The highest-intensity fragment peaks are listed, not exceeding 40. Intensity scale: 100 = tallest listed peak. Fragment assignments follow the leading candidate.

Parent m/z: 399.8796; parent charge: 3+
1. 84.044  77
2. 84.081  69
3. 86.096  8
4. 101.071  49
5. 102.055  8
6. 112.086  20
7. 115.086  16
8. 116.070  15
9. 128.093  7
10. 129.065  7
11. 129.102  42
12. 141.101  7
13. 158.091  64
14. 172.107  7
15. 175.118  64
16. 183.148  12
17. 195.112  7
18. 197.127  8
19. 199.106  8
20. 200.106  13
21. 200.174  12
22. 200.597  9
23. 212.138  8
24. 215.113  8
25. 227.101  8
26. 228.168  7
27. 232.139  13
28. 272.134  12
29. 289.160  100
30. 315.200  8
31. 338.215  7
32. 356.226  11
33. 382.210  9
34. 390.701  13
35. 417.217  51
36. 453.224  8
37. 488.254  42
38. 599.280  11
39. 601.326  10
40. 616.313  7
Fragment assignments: 175.118 (y1); 232.139 (y2); 289.160 (y3); 417.217 (y4); 488.254 (y5); 616.313 (y6); 228.168 (b2); 356.226 (b3); 158.091 (y1-NH3); 215.113 (y2-NH3); 272.134 (y3-NH3); 200.597 (y4-NH3 2+); 599.280 (y6-NH3); 338.215 (b3-H2O); 382.210 (b7-H2O 2+); 200.174 (a2); 199.106 (int. PE-CO); 227.101 (int. PE); 84.044 (immonium E-H2O); 84.081 (immonium K-NH3); 101.071 (immonium Q); 102.055 (immonium E); 112.086 (immonium R-NH3)
Interpretation: KVQPEQAQGGR (firm, 99%)
PTMs: none
Precursor error: -7.7 ppm
Backbone bonds with an ion: 8 of 10
Protein: Putative Nitrite oxidoreductase, alpha subunit (NITMOv2_4033, A0A0K2GIJ5)
Residues: 256-266
Species: Nitrospira moscoviensis

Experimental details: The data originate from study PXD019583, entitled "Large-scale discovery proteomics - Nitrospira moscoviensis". The sample analysed here came from Nitrospira moscoviensis. Sample conditions: run type: fraction series; strain: M-1; genome: NZ_CP011801.1; material: cells; medium: NOB mineral salts medium with nitrite; setting: membrane bioreactor, steady state; extract: soluble protein fraction, high pH reversed-phase fractionated; fraction: high pH fraction 1. Proteins were digested with trypsin. MS/MS acquired on Q Exactive.